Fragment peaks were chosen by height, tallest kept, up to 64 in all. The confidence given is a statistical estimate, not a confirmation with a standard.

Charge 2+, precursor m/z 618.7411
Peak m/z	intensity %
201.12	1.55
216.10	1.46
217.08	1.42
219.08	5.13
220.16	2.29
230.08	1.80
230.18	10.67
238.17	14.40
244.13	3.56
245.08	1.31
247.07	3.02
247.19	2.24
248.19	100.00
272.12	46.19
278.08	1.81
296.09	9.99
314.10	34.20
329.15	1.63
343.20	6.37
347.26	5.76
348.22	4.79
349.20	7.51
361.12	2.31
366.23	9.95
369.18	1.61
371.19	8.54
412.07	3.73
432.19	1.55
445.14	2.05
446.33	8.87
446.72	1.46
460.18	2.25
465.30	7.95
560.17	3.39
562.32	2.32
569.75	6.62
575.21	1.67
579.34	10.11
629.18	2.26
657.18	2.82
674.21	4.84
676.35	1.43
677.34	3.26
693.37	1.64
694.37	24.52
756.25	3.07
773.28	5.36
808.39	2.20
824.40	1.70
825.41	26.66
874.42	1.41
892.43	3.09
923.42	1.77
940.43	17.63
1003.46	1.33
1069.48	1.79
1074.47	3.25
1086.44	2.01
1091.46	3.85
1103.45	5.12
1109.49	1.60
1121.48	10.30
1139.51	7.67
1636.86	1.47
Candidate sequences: {"S(ph)EDMDNVQSK(+4)": "99%"}
Modified residues: phosphorylation on S1 and a SILAC label on K10
Molecular formula: C44H70[2H]4N13O24PS
Share of listed intensity explained: 45%
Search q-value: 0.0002
Measured neutral mass: 1235.468 Da
Marked peaks: 238.17 [y2]; 366.23 [y3]; 465.30 [y4]; 579.34 [y5]; 694.37 [y6]; 825.41 [y7]; 940.43 [y8]; 1069.48 [y9]; 412.07 [b3]; 220.16 [y2-H2O]; 348.22 [y3-H2O]; 349.20 [y3-NH3]; 562.32 [y5-NH3]; 676.35 [y6-H2O]; 677.34 [y6-NH3]; 808.39 [y7-NH3]; 314.10 [b3-H3PO4]; 445.14 [b4-H3PO4]; 560.17 [b5-H3PO4]; 674.21 [b6-H3PO4]; 773.28 [b7-H3PO4]; 569.75 [precursor-H3PO4^2]; 216.10 [QS internal]; 217.08 [ED-CO internal]; 219.08 [DM-CO internal]; 230.08 [DN internal]; 245.08 [ED internal]; 247.07 [DM internal]; 329.15 [DNV internal]; 361.12 [MDN internal]; 460.18 [MDNV internal]

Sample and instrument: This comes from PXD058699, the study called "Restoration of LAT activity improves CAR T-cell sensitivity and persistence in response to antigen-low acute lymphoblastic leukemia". Sample: Homo sapiens. The proteins underwent trypsin digestion. Acquisition instrument: Q Exactive HF-X. These are deconvoluted peaks, so an ion of higher charge, the precursor included, can appear at its 1+ m/z.